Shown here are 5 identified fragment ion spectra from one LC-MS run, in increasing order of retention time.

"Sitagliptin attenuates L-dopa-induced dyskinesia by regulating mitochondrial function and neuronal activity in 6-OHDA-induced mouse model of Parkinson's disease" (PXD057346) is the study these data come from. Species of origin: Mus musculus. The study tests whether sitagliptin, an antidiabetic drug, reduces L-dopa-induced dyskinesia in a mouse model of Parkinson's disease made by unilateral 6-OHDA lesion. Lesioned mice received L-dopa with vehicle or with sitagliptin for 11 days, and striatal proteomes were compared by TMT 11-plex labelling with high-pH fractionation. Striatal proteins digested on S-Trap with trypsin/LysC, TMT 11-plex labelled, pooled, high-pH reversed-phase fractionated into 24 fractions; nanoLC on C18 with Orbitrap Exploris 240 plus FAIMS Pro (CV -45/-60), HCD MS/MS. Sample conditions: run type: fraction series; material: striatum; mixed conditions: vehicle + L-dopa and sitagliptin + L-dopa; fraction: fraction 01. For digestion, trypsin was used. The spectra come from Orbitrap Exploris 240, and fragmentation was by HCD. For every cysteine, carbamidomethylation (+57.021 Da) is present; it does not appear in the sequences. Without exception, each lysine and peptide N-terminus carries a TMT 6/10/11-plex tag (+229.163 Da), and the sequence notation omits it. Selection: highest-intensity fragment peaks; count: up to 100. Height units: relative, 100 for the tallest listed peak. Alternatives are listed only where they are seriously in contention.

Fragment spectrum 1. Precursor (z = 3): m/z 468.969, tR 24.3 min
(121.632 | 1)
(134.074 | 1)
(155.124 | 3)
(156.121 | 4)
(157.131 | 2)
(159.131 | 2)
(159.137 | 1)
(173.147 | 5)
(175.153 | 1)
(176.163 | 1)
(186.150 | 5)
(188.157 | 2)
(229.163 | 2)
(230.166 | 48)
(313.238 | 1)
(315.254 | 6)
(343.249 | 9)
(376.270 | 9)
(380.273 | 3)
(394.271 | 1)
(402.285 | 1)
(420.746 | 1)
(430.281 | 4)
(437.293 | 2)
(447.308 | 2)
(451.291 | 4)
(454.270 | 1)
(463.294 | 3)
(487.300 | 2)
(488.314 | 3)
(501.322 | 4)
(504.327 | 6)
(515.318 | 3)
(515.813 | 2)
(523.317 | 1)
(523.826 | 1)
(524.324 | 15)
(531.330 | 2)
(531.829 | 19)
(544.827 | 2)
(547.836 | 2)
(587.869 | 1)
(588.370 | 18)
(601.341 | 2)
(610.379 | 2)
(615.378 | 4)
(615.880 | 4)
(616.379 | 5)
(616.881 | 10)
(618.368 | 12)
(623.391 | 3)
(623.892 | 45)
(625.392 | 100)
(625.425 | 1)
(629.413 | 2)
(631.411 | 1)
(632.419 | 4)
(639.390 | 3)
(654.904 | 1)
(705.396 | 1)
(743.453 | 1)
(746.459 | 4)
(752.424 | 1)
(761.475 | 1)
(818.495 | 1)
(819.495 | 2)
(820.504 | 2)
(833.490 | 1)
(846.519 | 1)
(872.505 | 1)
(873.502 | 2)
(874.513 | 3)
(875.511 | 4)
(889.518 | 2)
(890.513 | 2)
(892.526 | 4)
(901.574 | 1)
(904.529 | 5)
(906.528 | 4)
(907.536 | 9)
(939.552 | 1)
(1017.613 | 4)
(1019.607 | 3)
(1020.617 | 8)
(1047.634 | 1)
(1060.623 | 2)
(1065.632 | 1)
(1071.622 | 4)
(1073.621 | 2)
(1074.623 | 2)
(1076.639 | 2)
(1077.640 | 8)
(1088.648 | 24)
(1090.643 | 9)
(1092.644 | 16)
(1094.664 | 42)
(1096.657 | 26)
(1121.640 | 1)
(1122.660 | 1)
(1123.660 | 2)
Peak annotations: 230.166 whole tag, 376.270 y1, 394.271 b3^2, 451.291 b5^2, 463.294 precursor-NH3^3, 487.300 y2-NH3, 504.327 y2, 515.318 b6^2, 601.341 y4-NH3, 618.368 y4, 705.396 y5, 901.574 b5
Top candidate: KLSGGQK
Confidence: probable, 85%
Intensity explained: 15%

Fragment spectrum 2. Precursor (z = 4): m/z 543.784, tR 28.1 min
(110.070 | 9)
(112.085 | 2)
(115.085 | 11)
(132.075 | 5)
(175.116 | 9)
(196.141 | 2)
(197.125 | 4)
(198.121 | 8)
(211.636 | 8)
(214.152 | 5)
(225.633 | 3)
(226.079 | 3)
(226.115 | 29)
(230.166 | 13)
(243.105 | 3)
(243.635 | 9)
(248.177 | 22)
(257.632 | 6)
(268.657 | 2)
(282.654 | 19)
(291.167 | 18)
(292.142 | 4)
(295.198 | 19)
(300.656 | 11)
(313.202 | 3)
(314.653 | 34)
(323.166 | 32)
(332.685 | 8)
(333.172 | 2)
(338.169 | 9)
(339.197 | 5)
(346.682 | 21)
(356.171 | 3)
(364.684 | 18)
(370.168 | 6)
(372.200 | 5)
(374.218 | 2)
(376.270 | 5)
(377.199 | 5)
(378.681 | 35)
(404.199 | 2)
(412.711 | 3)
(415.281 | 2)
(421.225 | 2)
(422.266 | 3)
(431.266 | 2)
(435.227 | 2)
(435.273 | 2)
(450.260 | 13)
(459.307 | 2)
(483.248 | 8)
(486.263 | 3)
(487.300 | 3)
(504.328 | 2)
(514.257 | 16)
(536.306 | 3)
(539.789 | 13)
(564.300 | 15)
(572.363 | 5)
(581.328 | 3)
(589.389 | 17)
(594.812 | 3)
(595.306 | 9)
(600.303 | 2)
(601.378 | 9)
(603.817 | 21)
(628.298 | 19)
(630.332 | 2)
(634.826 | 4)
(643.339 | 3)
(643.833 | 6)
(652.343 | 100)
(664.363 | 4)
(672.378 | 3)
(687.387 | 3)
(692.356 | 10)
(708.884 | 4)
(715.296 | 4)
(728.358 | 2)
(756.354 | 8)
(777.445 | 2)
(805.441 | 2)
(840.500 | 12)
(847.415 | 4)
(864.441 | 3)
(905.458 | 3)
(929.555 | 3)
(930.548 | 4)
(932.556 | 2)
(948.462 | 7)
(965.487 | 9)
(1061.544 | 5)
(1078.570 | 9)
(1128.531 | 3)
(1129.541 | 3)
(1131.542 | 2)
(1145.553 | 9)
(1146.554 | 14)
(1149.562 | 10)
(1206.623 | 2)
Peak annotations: 110.070 Imm-H, 112.085 Imm-R-NH3, 175.116 y1, 198.121 internal-PQ-CO, 226.115 internal-PQ, 230.166 whole tag, 243.105 internal-NQ, 257.632 b2^2, 295.198 y3^2, 314.653 b3^2, 339.197 internal-QIP, 370.168 b4-NH3^2, 377.199 b1, 378.681 b4^2, 415.281 internal-GK, 450.260 b2-CH4SO, 483.248 y6^2, 486.263 a2, 514.257 b2, 539.789 y7^2, 564.300 b3-CH4SO, 572.363 y3-NH3, 589.389 y3, 594.812 y8-H2O^2, 595.306 y8-NH3^2, 600.303 a3, 603.817 y8^2, 628.298 b3, 643.339 y9-H2O^2, 643.833 y9-NH3^2, 652.343 y9^2, 687.387 y4-NH3, 692.356 b4-CH4SO, 708.884 y10^2, 715.296 internal-PQITCD, 728.358 a4, 756.354 b4, 805.441 b5-CH4SO, 847.415 y5-NH3, 864.441 y5, 948.462 y6-NH3, 965.487 y6, 1061.544 y7-NH3, 1078.570 y7, 1206.623 y8
Top candidate: M(+15.99)HNQIPQITCDGKR
Confidence: confident, 99%
Intensity explained: 59%; Protein: ATP-dependent RNA helicase DDX1 (Ddx1, Q91VR5); Organism: Mus musculus

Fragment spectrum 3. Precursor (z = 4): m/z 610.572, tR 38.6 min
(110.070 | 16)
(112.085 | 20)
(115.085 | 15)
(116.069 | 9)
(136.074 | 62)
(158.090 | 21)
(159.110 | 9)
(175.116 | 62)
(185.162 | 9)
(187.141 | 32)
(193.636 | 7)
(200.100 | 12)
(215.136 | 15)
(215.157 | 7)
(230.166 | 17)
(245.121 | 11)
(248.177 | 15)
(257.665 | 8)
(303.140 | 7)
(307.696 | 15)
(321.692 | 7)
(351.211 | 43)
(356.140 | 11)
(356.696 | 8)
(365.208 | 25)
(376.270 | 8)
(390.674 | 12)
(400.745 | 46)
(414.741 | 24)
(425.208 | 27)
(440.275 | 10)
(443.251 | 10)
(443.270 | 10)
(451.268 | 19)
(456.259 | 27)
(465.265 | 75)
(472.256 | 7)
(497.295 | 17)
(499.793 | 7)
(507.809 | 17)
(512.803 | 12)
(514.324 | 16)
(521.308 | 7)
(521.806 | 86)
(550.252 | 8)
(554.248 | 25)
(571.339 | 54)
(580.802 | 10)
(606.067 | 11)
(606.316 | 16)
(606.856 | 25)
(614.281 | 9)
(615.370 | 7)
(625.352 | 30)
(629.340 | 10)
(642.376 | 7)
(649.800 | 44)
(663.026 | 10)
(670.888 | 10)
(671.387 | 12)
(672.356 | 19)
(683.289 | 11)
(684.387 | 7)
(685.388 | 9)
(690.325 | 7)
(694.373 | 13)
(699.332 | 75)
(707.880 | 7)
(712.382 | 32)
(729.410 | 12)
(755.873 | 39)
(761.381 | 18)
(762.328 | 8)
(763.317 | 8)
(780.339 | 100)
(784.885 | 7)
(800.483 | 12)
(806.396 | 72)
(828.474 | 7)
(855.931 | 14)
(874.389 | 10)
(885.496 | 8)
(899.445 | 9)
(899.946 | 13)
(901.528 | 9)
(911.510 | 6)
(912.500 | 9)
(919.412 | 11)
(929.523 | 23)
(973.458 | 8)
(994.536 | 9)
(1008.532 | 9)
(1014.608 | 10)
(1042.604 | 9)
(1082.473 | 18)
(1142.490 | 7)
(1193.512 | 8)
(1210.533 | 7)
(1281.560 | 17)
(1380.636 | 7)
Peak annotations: 112.085 Imm-R-NH3, 136.074 Imm-Y, 158.090 y1-NH3, 175.116 y1, 187.141 internal-TI-CO, 193.636 b1^2, 200.100 internal-AQ, 215.136 internal-TI, 230.166 whole tag, 245.121 y2-NH3, 257.665 b3^2, 321.692 b4^2, 356.140 internal-PEE, 356.696 b5-NH3^2, 365.208 b5^2, 390.674 y6^2, 414.741 b6^2, 425.208 y3, 440.275 b2-NH3, 456.259 b7-H2O^2, 465.265 b7^2, 497.295 b3-NH3, 512.803 b8-H2O^2, 514.324 b3, 521.806 b8^2, 550.252 y8^2, 554.248 y4, 571.339 b9^2, 606.067 precursor-H2O^4, 606.316 precursor-NH3^4, 606.856 b10^2, 614.281 y9^2, 625.352 b4-NH3, 629.340 b15^3, 642.376 b4, 649.800 y10^2, 670.888 b11^2, 671.387 b11^2 isotope, 672.356 b16^3, 683.289 y5, 690.325 y11-H2O^2, 699.332 y11^2, 712.382 b5-NH3, 729.410 b5, 755.873 y12^2, 762.328 y6-H2O, 763.317 y6-NH3, 780.339 y6, 800.483 a6, 806.396 y13^2, 828.474 b6, 855.931 y14^2, 899.445 y15^2, 899.946 y15^2 isotope, 901.528 a7, 911.510 b7-H2O, 912.500 b7-NH3, 919.412 y7-NH3, 929.523 b7, 1014.608 a8, 1042.604 b8, 1082.473 y8-NH3, 1210.533 y9-NH3, 1281.560 y10-NH3, 1380.636 y11-NH3
Top candidate: RAGQSVTIVAQYRPEEYSR
Confidence: confident, 99%
Intensity explained: 77%; Protein: Disks large homolog 3 (Dlg3, P70175); Organism: Mus musculus

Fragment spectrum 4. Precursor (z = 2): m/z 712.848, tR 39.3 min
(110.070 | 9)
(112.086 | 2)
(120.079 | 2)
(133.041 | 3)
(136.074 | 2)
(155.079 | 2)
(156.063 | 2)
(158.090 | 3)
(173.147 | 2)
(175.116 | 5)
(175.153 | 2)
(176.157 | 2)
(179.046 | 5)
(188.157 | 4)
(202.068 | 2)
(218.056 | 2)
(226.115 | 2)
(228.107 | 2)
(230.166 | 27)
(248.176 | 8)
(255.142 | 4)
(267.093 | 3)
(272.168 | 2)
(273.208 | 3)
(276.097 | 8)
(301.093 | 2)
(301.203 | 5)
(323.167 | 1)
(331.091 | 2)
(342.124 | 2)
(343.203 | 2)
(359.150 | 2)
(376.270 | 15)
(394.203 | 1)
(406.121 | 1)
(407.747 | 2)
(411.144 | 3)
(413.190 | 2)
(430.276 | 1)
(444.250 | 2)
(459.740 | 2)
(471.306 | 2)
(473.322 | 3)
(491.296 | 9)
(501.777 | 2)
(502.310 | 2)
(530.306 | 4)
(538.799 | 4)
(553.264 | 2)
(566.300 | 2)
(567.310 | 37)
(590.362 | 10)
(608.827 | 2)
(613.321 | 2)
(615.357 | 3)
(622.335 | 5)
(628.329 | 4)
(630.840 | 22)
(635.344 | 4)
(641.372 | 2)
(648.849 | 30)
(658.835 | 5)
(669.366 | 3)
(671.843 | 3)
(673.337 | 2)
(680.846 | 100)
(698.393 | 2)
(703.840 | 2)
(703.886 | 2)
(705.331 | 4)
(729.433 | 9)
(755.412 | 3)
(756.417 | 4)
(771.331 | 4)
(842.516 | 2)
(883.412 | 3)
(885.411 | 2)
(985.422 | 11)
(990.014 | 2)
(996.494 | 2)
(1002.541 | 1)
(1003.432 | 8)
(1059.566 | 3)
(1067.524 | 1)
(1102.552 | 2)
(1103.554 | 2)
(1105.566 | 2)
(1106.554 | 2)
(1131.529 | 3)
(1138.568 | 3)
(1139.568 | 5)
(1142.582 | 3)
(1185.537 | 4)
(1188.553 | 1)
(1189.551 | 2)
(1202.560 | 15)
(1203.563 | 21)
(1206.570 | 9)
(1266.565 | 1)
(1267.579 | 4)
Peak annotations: 112.086 Imm-R-NH3, 158.090 y1-NH3, 175.116 y1, 230.166 whole tag, 255.142 y2-NH3, 272.168 y2, 273.208 a1, 301.203 b1, 343.203 y3, 444.250 y4, 471.306 b3, 628.329 y6-CH4SO, 669.366 b5-CH4SO, 680.846 precursor-CH4SO^2, 703.840 precursor-H2O^2
Top candidate: ALGM(+15.99)DM(+15.99)TTAPR
Confidence: probable, 90%
Intensity explained: 30%; Protein: Protein bassoon (Bsn, O88737); Organism: Mus musculus

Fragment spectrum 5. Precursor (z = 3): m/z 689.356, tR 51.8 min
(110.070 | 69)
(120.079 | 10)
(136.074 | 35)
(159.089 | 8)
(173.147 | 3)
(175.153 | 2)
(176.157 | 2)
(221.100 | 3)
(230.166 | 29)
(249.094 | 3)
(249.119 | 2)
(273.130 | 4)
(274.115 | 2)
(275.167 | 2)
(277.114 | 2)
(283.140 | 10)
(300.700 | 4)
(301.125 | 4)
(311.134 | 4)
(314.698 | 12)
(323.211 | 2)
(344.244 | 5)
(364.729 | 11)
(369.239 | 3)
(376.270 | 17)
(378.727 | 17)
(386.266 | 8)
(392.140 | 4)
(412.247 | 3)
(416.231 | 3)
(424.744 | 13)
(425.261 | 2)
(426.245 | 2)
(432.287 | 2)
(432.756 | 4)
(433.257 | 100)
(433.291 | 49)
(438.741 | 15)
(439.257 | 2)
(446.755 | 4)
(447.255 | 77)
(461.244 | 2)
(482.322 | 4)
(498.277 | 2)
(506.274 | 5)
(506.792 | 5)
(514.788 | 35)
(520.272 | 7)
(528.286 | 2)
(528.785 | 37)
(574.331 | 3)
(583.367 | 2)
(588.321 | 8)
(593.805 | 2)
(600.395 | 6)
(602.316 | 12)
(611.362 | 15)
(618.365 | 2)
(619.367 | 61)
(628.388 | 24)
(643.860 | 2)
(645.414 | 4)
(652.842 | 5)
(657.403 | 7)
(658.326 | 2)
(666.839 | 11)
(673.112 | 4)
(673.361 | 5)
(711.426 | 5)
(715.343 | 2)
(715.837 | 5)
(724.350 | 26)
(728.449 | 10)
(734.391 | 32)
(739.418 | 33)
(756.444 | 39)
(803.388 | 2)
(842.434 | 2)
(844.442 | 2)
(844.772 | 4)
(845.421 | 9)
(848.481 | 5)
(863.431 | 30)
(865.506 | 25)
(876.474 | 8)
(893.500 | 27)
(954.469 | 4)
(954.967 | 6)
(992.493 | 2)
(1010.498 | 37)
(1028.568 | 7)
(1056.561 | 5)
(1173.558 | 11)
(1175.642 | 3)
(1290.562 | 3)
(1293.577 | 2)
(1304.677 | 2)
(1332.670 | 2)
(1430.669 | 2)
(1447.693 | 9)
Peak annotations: 110.070 Imm-H, 120.079 Imm-F, 136.074 Imm-Y, 159.089 Imm-W, 230.166 whole tag, 249.119 internal-FE-CO, 273.130 internal-HY-CO, 277.114 internal-FE, 283.140 internal-YF-CO, 301.125 internal-HY, 311.134 internal-YF, 314.698 b3^2, 376.270 y1, 378.727 b4^2, 386.266 b1, 392.140 internal-FED, 433.291 y2, 438.741 b5-NH3^2, 447.255 b5^2, 482.322 b2-NH3, 520.272 b6-NH3^2, 528.785 b6^2, 593.805 b7-NH3^2, 600.395 a3, 602.316 b7^2, 611.362 b3-NH3, 619.367 y3, 628.388 b3, 658.326 b8-NH3^2, 666.839 b8^2, 715.343 b9-H2O^2, 715.837 b9-NH3^2, 724.350 b9^2, 728.449 a4, 734.391 y4, 739.418 b4-NH3, 756.444 b4, 845.421 y5-H2O, 863.431 y5, 865.506 a5, 876.474 b5-NH3, 893.500 b5, 992.493 y6-H2O, 1010.498 y6, 1028.568 a6, 1056.561 b6, 1173.558 y7, 1304.677 a8, 1332.670 b8, 1430.669 b9-NH3, 1447.693 b9
Top candidate: RIEQHYFEDWGK
Confidence: confident, 99%
Intensity explained: 74%; Protein: Metaxin-2 (Mtx2, O88441); Organism: Mus musculus